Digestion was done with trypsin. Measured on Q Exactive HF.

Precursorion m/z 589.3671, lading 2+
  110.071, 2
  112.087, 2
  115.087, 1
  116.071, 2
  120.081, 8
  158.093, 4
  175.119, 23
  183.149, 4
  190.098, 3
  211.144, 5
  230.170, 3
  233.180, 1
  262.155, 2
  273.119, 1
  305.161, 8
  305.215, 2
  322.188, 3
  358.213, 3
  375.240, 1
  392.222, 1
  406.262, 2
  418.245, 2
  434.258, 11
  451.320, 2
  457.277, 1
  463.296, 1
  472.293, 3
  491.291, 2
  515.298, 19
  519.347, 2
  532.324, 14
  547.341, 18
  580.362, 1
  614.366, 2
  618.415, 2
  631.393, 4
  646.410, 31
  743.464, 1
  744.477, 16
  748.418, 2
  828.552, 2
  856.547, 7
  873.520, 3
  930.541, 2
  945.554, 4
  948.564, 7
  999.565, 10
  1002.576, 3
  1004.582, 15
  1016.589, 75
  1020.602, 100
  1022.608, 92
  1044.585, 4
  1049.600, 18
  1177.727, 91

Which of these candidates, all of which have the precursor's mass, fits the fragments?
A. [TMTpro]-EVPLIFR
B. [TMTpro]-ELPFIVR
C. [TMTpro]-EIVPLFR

Answer: C ([TMTpro]-EIVPLFR).

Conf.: 0.99
Fragment assignments:
mz,ion
112.087,immonium R-17
120.081,immonium F
158.093,y1-17
175.119,y1
305.161,y2-17
305.215,tag ion
322.188,y2
358.213,int. PLF
406.262,a1
418.245,y3-17
434.258,b1
515.298,y4-17
519.347,a2
532.324,y4
547.341,b2
580.362,precursor-18(2+)
614.366,y5-17
618.415,a3
631.393,y5
646.410,b3
743.464,b4
744.477,y6
828.552,a5
856.547,b5
1177.727,precursor